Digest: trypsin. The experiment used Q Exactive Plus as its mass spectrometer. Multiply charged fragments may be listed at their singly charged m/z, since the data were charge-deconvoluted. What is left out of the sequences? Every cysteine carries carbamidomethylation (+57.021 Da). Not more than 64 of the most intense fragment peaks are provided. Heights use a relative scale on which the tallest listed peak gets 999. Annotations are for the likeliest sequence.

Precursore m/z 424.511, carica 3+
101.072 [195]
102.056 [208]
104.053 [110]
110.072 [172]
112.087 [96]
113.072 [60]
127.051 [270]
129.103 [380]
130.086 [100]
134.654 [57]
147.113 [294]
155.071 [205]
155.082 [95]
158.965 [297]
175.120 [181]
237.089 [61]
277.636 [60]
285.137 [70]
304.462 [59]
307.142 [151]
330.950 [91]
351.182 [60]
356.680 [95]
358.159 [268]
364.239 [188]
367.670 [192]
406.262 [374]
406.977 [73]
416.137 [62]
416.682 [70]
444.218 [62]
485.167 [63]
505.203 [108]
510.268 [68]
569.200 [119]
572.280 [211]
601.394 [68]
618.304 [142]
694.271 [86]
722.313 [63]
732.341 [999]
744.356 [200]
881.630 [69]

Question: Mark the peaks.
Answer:
y1 +K: 147.11
y2 +C: 307.14
y4 +M[Oxidation]D: 569.20
b4: 444.22
b6 +AG: 572.28
y1-H2O: 129.10
y1-NH3: 130.09
y4-CH4SO: 505.20
b6-H2O 2+: 277.64
b8-H2O 2+: 416.68
a1: 102.06
Imm-M: 104.05
Imm-R-NH3: 112.09

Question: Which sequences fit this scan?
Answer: ERTGAGMM[Oxidation]DCK (90%) or ERTGAGM[Oxidation]MDCK (10%)